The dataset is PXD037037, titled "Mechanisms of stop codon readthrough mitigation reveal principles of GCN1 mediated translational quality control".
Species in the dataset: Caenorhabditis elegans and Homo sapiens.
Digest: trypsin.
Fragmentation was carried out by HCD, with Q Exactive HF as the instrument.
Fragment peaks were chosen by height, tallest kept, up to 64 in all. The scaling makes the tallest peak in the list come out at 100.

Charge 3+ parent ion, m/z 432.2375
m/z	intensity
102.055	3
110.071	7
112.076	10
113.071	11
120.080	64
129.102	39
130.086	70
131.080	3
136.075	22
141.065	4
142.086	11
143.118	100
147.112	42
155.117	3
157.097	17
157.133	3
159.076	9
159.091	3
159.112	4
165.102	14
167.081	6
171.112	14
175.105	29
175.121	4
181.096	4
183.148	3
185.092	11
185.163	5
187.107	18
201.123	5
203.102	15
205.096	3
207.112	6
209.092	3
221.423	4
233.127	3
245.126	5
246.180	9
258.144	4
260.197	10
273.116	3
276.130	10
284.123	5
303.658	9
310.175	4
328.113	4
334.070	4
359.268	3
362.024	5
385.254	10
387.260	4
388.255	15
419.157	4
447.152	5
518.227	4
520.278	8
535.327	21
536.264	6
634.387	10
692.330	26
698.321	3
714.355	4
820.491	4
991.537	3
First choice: TTTGNK[+58.0055]VFGALK 75%
Fragment assignments: [(130.086, "y1-NH3"), (120.080, "imm F"), (147.112, "y1"), (129.102, "y1-H2O"), (175.105, "a2"), (535.327, "y5"), (203.102, "b2"), (388.255, "y4"), (185.092, "b2-H2O"), (260.197, "y2"), (634.387, "y6"), (820.491, "y7")]